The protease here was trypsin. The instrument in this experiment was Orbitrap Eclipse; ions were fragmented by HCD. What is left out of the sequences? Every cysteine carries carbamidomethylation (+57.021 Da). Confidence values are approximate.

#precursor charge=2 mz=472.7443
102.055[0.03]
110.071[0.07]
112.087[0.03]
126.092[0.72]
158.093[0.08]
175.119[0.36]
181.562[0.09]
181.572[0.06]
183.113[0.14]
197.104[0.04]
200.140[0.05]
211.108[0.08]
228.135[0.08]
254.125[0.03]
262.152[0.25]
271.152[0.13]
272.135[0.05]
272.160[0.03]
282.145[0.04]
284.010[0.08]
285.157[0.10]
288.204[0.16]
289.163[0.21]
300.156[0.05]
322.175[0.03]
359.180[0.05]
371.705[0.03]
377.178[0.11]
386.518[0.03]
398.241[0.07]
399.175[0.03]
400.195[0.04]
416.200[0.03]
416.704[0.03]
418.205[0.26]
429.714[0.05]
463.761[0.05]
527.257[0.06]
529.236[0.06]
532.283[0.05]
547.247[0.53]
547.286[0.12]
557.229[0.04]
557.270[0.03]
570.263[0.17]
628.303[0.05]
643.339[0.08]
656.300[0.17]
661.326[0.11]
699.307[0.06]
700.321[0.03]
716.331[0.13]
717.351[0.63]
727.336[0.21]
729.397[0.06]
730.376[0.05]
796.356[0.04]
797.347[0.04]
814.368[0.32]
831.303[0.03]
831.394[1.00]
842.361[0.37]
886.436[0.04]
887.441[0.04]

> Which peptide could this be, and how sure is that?
INK(+42.01)EENR
Certainty: very strong, 99%

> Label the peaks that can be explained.
175.119 y1+, 289.163 y2+, 418.205 y3+, 547.247 y4+, 717.351 y5+, 359.180 y5++, 831.394 y6+, 416.200 y6++, 228.135 b2+, 398.241 b3+, 158.093 y1-NH3+, 271.152 y2-H2O+, 272.135 y2-NH3+, 400.195 y3-H2O+, 529.236 y4-H2O+, 700.321 y5-NH3+, 814.368 y6-NH3+, 211.108 b2-NH3+, 377.178 b6-NH3++, 200.140 a2+, 272.160 int K(+42.01)E-CO, 282.145 int K(+42.01)E-H2O, 285.157 int NK(+42.01), 300.156 int K(+42.01)E, 102.055 imm(E), 112.087 imm(R-NH3), 126.092 imm(K(ac)-NH3), 416.704 y6++ iso1

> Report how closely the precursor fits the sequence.
Error +1.8 ppm vs. calculated m/z 472.7434.

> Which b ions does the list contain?
b2 and b3.

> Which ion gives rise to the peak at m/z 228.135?
m/z 228.135 is identified as b2+, representing the first 2 residues (IN), charge 1+.